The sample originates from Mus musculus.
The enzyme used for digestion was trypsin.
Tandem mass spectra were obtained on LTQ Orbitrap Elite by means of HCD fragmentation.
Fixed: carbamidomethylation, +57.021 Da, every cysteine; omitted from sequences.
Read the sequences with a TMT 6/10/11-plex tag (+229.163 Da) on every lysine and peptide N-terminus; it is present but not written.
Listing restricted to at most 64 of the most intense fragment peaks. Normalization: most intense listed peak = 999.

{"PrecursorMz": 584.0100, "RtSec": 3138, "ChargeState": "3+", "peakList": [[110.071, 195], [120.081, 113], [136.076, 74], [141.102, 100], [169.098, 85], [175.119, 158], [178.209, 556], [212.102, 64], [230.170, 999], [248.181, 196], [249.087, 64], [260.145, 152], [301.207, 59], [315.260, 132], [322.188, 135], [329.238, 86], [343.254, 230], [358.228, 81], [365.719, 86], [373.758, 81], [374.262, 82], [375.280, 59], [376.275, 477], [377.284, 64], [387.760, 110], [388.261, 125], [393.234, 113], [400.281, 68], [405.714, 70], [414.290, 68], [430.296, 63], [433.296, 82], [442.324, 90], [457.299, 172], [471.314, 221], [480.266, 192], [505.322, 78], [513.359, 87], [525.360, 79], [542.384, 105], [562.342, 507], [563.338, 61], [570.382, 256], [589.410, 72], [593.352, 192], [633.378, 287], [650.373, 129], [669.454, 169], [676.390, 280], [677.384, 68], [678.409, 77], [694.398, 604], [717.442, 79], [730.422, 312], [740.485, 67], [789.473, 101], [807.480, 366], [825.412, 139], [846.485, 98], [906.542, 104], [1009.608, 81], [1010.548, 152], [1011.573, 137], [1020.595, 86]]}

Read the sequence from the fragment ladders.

The precursor m/z of 584.0100 at charge 3+ translates to a neutral mass of 1749.008 Da.

y ladder from the C-terminus, baseline water + proton = 19.018:
y1 376.275: +357.257 = K(+229.16)
y2 505.322: +129.047 = E
y3 562.342: +57.020 = G
y4 633.378: +71.036 = A
y5 730.422: +97.044 = P
Whole peptide (MH+) minus the last y ion: 1019.59 = a gap (residues unknown)

Starting from a proton (1.007), the b series reads from the N-terminus:
b1 393.234: +392.227 = Y with the terminal +229.16
b2 480.266: +87.032 = S
b3 593.352: +113.086 = L/I
b4 694.398: +101.046 = T
b5 807.480: +113.082 = L/I
b6 906.542: +99.062 = V
b7 1020.595: +114.053 = N

YSLTLVNPAGEK is the matched peptide, and its calculated mass is 1749.008 Da. Caveat: nothing in these steps tells L from I.

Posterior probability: 99%
Fragment assignments: 376.275 is y1+; 505.322 is y2+; 562.342 is y3+; 633.378 is y4+; 730.422 is y5+; 365.719 is y5++; 393.234 is b1+; 480.266 is b2+; 593.352 is b3+; 694.398 is b4+; 807.480 is b5+; 906.542 is b6+; 1020.595 is b7+; 676.390 is b4-H2O+; 789.473 is b5-H2O+; 136.076 is imm. Y; 230.170 is intact tag